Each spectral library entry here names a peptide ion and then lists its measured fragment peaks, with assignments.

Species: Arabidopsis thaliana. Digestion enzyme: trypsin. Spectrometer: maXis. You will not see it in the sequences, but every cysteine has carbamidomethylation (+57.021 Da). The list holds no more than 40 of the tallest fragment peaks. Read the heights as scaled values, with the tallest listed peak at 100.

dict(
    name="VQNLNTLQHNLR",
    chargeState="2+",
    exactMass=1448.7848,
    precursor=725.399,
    peak_list={228.137: (59, "b2"), 288.204: (25, "y2"), 312.125: 30, 314.169: 24, 331.134: 13, 341.017: 21, 342.177: (23, "b3"), 357.191: 34, 367.215: 20, 407.186: 18, 464.179: 27, 530.294: 100, 558.202: 22, 611.837: (24, "y10++"), 614.346: 24, 622.270: 20, 622.740: 19, 641.330: 25, 667.361: (42, "y5"), 671.303: 19, 671.352: 22, 687.291: 20, 716.888: (42, "precursor-NH3++"), 722.317: 22, 723.366: 26, 738.384: 23, 756.386: 76, 780.445: (74, "y6"), 799.376: 20, 881.495: (58, "y7"), 891.476: 30, 995.527: (96, "y8"), 1001.462: 46, 1035.518: 20, 1051.519: 34, 1222.667: (77, "y10")}
)
Match confidence: firm, 98%